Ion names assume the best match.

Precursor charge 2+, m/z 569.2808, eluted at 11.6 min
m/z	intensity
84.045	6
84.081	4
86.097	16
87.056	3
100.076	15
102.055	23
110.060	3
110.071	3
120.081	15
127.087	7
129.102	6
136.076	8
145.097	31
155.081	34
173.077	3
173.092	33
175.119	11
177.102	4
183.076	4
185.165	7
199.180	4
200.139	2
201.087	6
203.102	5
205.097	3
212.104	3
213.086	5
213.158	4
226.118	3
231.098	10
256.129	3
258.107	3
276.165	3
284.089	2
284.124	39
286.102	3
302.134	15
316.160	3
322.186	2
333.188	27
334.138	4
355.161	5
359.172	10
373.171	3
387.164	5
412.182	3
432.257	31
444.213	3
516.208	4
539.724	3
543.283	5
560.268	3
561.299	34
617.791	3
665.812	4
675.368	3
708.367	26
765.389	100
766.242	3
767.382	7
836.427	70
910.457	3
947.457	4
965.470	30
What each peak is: y1 +R (175.119) | y2 +T (276.165) | y3 +G (333.188) | y4 +V (432.257) | y5 +E (561.299) | y6 +F (708.367) | y7 +G (765.389) | y8 +A (836.427) | y9 +E (965.470) | b2 +AT (173.092) | b3 +E (302.134) | b4 +A (373.171) | y3-NH3 (316.160) | y5-H2O (543.283) | y9-H2O (947.457) | b2-H2O (155.081) | b3-H2O (284.124) | b4-H2O (355.161) | b5-H2O (412.182) | a2 (145.097) | internal GF-CO (177.102) | internal EA-H2O (183.076) | internal EA (201.087) | internal TE-CO (203.102) | internal GF (205.097) | internal TE-H2O (213.086) | internal TE (231.098) | internal EAG (258.107) | internal GFE (334.138) | immonium E-H2O (84.045) | immonium E (102.055) | immonium F (120.081)
Sequences that fit:
* ATEAGFEVGTR: 99%
Modifications: none | Calculated monoisotopic mass: 1136.5462 Da | Backbone bonds with an ion: 9 of 10 | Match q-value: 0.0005 | Observed mass: 1136.547 Da | Stretches of unproven order: A1-T2

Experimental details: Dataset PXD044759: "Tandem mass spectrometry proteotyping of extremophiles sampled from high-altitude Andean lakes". Sample conditions: organism: unclassified Chromatiaceae bacterium; strain: isolate SS13; material: cells. Cleaved with trypsin. Instrument used: Q Exactive HF.